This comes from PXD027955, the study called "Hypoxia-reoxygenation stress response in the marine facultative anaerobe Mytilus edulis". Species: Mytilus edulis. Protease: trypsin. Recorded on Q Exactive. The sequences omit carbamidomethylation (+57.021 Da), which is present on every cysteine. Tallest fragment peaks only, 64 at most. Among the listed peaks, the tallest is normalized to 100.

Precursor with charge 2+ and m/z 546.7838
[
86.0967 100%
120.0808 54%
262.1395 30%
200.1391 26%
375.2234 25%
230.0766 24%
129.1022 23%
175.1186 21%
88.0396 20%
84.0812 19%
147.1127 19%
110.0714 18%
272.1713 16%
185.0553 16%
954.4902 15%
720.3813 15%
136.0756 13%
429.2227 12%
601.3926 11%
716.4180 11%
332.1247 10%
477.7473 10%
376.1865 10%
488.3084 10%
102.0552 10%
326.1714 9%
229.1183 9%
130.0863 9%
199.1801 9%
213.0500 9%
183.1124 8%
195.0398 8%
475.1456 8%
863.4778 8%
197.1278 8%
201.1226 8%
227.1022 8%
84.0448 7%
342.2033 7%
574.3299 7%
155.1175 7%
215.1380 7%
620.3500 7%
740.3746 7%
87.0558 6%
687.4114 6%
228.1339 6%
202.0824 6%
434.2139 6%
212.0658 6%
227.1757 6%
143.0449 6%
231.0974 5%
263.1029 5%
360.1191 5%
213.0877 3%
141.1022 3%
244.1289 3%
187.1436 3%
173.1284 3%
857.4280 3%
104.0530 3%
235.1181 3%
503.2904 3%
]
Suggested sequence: DNFDLIIDK
Match probability: 0.99
Modified residues: none; Calculated monoisotopic mass: 1091.5499 Da; Precursor error: +2.9 ppm; Cleavages seen: 7 of 8; Observed mass: 1091.553 Da; Residues whose order the peaks leave open: D1-N2
Fragment assignments: 86.0967 immonium L/I, 120.0808 immonium F, 262.1395 y2, 375.2234 y3, 230.0766 b2, 129.1022 y1-18, 88.0396 a1, 84.0812 immonium K-17, 147.1127 y1, 601.3926 y5, 716.4180 y6, 376.1865 internal FDL, 488.3084 y4, 229.1183 internal DL, 130.0863 y1-17, 199.1801 internal LI-28, 213.0500 b2-17, 475.1456 b4-17, 201.1226 internal DL-28, 342.2033 internal DLI, 87.0558 immonium N, 202.0824 a2, 212.0658 b2-18, 227.1757 internal LI, 263.1029 internal FD, 360.1191 b3-17, 244.1289 y2-18